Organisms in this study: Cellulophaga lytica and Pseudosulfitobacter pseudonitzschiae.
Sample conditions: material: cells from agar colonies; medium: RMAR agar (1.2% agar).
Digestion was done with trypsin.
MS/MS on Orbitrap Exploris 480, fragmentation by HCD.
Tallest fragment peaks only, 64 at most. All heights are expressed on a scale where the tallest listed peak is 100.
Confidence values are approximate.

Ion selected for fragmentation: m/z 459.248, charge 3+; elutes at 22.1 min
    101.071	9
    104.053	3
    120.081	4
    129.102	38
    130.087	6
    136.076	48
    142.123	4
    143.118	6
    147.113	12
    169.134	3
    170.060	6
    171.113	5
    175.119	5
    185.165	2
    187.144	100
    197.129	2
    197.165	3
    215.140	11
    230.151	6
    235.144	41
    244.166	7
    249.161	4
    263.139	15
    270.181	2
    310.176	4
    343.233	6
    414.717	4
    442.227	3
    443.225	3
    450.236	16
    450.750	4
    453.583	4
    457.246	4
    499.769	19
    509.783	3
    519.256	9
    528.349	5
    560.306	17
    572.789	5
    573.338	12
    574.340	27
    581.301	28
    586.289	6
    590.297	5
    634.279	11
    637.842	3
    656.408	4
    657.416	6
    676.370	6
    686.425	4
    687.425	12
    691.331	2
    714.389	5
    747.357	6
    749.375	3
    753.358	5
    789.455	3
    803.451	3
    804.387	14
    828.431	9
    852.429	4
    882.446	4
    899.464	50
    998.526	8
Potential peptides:
* TIYVANKEFYK	99%
Formula: C66H98N14O18 | Calculated mass: 1374.7184 Da | Explained intensity: 67% | Backbone bonds with an ion: 10 of 10 | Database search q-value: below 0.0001 | Protein: DUF4442 domain-containing protein (Celly_1308, F0RH95) | Protein positions: 150-160 | Measured neutral mass: 1374.722 Da
Labelled peaks:
    101.071	9 [n/a]
    104.053	3 [n/a]
    120.081	4 [F immonium]
    129.102	38 [y1-H2O]
    130.087	6 [y1-NH3]
    136.076	48 [Y immonium]
    142.123	4 [n/a]
    143.118	6 [internal-VA-CO]
    147.113	12 [y1]
    169.134	3 [n/a]
    170.060	6 [n/a]
    171.113	5 [internal-VA]
    175.119	5 [n/a]
    185.165	2 [n/a]
    187.144	100 [a2]
    197.129	2 [b2-H2O]
    197.165	3 [n/a]
    215.140	11 [b2]
    230.151	6 [n/a]
    235.144	41 [internal-YV-CO]
    244.166	7 [n/a]
    249.161	4 [n/a]
    263.139	15 [internal-YV]
    270.181	2 [n/a]
    310.176	4 [y2]
    343.233	6 [n/a]
    414.717	4 [y6²⁺]
    442.227	3 [n/a]
    443.225	3 [internal-ANKE]
    450.236	16 [y7²⁺]
    450.750	4 [n/a]
    453.583	4 [n/a]
    457.246	4 [y3]
    499.769	19 [y8²⁺]
    509.783	3 [n/a]
    519.256	9 [internal-NKEF]
    528.349	5 [n/a]
    560.306	17 [n/a]
    572.789	5 [y9-NH3²⁺]
    573.338	12 [n/a]
    574.340	27 [n/a]
    581.301	28 [y9²⁺]
    586.289	6 [y4]
    590.297	5 [n/a]
    634.279	11 [n/a]
    637.842	3 [y10²⁺]
    656.408	4 [n/a]
    657.416	6 [n/a]
    676.370	6 [n/a]
    686.425	4 [n/a]
    687.425	12 [n/a]
    691.331	2 [n/a]
    714.389	5 [y5]
    747.357	6 [n/a]
    749.375	3 [n/a]
    753.358	5 [n/a]
    789.455	3 [n/a]
    803.451	3 [n/a]
    804.387	14 [n/a]
    828.431	9 [y6]
    852.429	4 [n/a]
    882.446	4 [y7-NH3]
    899.464	50 [y7]
    998.526	8 [y8]